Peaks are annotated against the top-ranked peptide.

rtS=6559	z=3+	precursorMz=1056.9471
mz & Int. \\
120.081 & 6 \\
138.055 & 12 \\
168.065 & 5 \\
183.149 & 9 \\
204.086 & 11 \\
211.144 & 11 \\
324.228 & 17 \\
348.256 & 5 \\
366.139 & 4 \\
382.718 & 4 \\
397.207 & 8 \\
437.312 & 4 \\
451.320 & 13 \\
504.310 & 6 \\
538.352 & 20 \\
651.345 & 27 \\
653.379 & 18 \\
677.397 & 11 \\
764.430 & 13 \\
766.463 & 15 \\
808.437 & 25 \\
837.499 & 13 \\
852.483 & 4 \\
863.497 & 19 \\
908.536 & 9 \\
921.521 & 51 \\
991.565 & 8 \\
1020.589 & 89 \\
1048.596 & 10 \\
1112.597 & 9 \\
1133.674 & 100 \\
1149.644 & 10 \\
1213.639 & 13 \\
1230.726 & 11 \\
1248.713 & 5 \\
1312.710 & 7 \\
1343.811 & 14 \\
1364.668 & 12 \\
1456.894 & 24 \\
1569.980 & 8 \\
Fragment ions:
451.320	y1
538.352	y2
653.379	y3
766.463	y4
837.499	y5
908.536	y6
1112.597	y8
1213.639	y9
1312.710	y10
677.397	b3
808.437	b4
921.521	b5
1020.589	b6
1133.674	b7
1230.726	b8
1343.811	b9
1456.894	b10
1569.980	b11
1048.596	y8-CH4SO
1149.644	y9-CH4SO
1248.713	y10-CH4SO
183.149	int(LP-CO)
211.144	int(LP)
324.228	int(LPL)
437.312	int(LPLI)
Call: [+304.2071]-MLQMLVLPLIISSLVTGM[+15.9949]AALDSK[+304.2071]
How sure: confident
Modified residues: a TMTpro tag on the N-terminus, oxidation on M18 and a TMTpro tag on K24
Precursor error: -1.2 ppm
Matched intensity: 78%
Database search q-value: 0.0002
From protein: Excitatory amino acid transporter 1 (Slc1a3, P24942)
Taxon: Rattus norvegicus
Order taken from the database: M1-Q3, S12-L14, G17-M18

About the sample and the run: Derived from Rattus norvegicus. Recorded for this sample: material: hippocampus; time: young adult (8 weeks old at start); tmt mix: ethanol gavage and water gavage rats; fraction: 22. The proteins were cleaved with trypsin. Which instrument? Q Exactive HF.